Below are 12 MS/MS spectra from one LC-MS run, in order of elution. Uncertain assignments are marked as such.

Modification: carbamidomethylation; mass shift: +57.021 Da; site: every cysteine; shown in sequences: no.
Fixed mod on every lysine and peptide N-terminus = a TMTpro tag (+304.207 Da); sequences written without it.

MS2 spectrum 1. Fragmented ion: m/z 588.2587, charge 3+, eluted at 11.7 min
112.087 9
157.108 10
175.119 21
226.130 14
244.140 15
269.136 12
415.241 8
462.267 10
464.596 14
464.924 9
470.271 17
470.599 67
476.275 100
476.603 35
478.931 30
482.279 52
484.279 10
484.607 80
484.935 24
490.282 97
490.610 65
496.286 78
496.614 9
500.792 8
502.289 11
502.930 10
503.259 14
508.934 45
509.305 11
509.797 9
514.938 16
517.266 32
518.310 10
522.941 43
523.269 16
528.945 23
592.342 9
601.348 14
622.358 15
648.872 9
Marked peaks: no ion series assigned
Rank 1: no peptide assigned

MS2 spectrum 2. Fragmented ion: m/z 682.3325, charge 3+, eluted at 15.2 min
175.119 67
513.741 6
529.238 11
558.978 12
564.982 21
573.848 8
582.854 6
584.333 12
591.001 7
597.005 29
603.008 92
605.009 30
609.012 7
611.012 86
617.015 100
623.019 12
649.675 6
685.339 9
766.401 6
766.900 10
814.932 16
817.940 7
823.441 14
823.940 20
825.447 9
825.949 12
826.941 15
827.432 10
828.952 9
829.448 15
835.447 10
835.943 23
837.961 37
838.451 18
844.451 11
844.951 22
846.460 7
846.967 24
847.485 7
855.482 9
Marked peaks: no ion series assigned
Rank 1: unknown

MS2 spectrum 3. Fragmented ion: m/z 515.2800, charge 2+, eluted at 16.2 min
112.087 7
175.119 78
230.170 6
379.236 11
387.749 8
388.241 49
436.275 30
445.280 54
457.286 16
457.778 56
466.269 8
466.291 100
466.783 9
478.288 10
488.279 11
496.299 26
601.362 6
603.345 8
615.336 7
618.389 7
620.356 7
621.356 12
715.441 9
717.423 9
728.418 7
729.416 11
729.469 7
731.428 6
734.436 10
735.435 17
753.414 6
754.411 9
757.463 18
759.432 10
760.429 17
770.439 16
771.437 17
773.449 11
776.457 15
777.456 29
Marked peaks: no ion series assigned
Rank 1: none found

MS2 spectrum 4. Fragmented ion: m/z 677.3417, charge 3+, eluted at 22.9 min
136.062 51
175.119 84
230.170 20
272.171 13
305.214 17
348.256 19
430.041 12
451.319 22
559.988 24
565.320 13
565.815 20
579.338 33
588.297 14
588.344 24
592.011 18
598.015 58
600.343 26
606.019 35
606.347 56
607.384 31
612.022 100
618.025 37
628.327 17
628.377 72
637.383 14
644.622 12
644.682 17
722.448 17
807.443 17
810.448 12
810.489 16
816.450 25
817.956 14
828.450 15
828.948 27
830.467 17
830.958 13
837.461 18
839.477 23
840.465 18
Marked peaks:
y1 +R 175.119
b4^2 565.815
b9-98^2 828.948
parent-98^3 644.682
intact tag 305.214
Rank 1: EKS(ph)PGRMLS(ph)TR
Confidence: unlikely
Not ruled out: EKS(ph)PGRMLST(ph)R [unlikely]; EKSPGRMLS(ph)T(ph)R [unlikely]
Too few site-determining ions to place the modification firmly.

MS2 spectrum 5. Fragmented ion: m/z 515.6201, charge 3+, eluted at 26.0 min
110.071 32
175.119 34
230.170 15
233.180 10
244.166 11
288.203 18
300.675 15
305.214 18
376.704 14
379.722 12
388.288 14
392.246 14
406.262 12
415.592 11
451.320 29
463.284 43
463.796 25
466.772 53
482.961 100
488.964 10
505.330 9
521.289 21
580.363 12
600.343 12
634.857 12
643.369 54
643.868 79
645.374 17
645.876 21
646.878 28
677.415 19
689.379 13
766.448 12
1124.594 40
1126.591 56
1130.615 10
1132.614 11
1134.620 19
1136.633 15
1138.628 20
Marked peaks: no ion series assigned
Rank 1: unknown

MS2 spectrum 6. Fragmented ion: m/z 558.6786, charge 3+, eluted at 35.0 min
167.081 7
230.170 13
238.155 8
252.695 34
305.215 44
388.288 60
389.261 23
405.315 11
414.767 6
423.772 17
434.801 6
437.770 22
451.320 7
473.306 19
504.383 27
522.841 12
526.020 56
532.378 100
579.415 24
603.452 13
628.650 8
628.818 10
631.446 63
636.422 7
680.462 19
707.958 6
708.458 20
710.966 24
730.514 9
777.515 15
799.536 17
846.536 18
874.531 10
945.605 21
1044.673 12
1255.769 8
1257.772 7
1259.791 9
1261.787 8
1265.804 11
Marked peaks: no ion series assigned
Rank 1: no peptide assigned

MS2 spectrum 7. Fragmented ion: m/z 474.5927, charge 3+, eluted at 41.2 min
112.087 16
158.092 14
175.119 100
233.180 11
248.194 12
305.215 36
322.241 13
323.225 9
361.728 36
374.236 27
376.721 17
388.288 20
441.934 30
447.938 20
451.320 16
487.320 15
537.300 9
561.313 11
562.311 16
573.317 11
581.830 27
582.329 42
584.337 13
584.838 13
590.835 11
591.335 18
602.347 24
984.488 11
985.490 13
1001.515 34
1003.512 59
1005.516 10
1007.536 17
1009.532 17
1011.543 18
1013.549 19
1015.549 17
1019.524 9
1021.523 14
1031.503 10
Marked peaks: no ion series assigned
Rank 1: no reliable match

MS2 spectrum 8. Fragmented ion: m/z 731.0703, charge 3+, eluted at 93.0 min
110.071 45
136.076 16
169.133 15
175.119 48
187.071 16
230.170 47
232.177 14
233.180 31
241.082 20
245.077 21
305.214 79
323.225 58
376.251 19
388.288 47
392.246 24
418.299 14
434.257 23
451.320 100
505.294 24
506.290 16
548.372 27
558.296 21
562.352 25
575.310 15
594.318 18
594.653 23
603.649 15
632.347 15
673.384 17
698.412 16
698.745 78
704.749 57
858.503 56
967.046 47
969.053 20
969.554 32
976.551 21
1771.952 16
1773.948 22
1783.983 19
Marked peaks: no ion series assigned
Rank 1: no confident match

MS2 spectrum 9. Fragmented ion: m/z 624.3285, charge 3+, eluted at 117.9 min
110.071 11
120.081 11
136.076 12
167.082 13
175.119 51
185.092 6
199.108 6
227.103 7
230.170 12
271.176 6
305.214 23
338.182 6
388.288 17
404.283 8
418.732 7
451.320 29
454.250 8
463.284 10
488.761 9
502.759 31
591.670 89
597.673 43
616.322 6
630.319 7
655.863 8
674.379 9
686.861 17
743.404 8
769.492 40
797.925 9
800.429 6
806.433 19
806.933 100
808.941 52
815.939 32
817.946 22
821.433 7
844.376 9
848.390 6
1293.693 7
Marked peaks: no ion series assigned
Rank 1: not identified

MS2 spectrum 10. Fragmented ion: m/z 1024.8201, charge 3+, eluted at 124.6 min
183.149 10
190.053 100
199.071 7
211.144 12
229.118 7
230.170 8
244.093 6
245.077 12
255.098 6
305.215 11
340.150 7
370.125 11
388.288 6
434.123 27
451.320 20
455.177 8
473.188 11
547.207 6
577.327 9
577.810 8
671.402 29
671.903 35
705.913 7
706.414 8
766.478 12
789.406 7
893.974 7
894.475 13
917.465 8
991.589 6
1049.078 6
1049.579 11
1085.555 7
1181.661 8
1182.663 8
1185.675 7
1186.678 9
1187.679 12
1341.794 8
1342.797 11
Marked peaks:
y1 +K 451.320
b3 +QGS 577.327
b5 +PD 789.406
b6 +Q 917.465
b8-98 1085.555
intact tag 305.215
Rank 1: QGSPDQVS(ph)PVSEMTSTSLYQDK
Confidence: unlikely
Not ruled out: KFCQVANAVS(ph)S(ph)CSNDGQK [unlikely]; KFCQVANAVS(ph)SCS(ph)NDGQK [unlikely]; KFCQVANAVSS(ph)CS(ph)NDGQK [unlikely]

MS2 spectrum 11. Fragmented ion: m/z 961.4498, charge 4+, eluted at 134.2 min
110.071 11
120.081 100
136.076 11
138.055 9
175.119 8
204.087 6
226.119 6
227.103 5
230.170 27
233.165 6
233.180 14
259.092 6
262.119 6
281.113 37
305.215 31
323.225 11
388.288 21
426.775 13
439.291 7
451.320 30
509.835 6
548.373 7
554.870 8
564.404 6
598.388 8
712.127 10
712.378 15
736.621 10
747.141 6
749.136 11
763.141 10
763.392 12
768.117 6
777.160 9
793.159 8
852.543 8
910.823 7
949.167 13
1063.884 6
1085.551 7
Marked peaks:
y1 +K 451.320
y2 +P 548.373
y6 1085.551
intact tag 305.215
Rank 1: ACS(ph)GVWDNITCWRPANVGETVT(ph)VPCPK
Confidence: unlikely
Not ruled out: ACS(ph)GVWDNITCWRPANVGET(ph)VTVPCPK [unlikely]; ACS(ph)GVWDNIT(ph)CWRPANVGETVTVPCPK [unlikely]
Too few site-determining ions to place the modification firmly.

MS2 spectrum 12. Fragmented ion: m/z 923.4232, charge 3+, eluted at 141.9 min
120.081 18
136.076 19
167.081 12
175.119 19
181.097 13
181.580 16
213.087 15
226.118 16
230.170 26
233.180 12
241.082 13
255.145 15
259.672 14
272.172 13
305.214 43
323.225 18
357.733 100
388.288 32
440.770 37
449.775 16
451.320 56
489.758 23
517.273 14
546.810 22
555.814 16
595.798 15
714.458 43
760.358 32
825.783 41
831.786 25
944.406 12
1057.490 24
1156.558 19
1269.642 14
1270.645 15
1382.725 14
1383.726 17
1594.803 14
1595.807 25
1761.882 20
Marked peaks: no ion series assigned
Rank 1: unassigned

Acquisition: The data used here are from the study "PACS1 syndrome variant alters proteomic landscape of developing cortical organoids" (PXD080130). The biological material was derived from Homo sapiens. Conditions of this sample: material: cortical organoids. Enzymatic digestion was performed using trypsin. The spectra come from Orbitrap Fusion Lumos, and fragmentation was by HCD.